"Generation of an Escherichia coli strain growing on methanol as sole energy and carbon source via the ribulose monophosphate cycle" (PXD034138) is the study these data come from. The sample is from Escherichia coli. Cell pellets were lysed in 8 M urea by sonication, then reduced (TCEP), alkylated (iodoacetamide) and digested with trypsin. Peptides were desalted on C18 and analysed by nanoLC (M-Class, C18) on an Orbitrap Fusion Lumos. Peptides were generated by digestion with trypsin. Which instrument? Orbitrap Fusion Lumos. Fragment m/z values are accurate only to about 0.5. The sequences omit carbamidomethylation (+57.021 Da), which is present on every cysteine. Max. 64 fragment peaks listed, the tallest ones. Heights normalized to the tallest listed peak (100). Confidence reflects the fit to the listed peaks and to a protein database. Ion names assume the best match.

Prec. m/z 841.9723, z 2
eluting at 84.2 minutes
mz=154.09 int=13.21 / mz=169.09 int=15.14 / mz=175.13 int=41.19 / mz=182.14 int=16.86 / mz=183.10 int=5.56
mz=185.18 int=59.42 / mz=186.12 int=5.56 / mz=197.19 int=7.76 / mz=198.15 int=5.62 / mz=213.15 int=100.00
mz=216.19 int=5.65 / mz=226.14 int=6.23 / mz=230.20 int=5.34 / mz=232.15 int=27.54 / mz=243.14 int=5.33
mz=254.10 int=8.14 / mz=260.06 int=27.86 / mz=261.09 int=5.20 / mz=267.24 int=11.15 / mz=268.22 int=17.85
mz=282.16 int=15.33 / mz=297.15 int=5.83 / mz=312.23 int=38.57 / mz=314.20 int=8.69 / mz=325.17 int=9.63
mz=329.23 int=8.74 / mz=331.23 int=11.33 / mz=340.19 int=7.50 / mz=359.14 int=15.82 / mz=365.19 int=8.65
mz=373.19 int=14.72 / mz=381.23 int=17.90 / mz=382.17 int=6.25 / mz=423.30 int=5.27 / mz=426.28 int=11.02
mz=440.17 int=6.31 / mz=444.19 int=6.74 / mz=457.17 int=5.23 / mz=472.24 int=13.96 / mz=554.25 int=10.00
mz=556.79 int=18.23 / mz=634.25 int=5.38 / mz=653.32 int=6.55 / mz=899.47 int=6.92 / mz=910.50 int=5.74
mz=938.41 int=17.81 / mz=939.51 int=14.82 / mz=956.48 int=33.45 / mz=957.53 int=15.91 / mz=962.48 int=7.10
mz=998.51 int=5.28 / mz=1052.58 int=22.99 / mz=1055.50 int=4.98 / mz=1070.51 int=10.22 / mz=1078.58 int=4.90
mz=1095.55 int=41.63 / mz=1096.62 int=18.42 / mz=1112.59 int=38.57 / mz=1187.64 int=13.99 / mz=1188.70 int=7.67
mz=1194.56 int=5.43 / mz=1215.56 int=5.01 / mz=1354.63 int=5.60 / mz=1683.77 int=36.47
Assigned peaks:
m/z 213.15: b(2)
m/z 185.18: a(2)
m/z 1095.55: y(10)-NH3
m/z 175.13: y(1)
m/z 312.23: b(3)
m/z 1112.59: y(10)
m/z 1096.62: y(10)-NH3 isotope
m/z 556.79: y(10)++
m/z 472.24: b(4)
m/z 331.23: y(2)
m/z 554.25: b(5)-NH3
m/z 314.20: y(2)-NH3
m/z 899.47: y(8)-NH3
m/z 444.19: a(4)
m/z 1354.63: y(12)-NH3
m/z 1194.56: y(11)-NH3
m/z 998.51: y(9)-NH3
Leading candidate: VLVCVPVGATQVERR
Confidence: 90%
Mods: only the fixed ones
Formula: C72H127N23O21S
Monoisotopic mass: 1681.9298 Da
Precursor error: +0.2 ppm
Intensity explained: 44%
Backbone bonds with an ion: 6 of 14
From protein: Cell shape-determining protein MreB (mreB, P0A9X4)
Position in protein: 110-124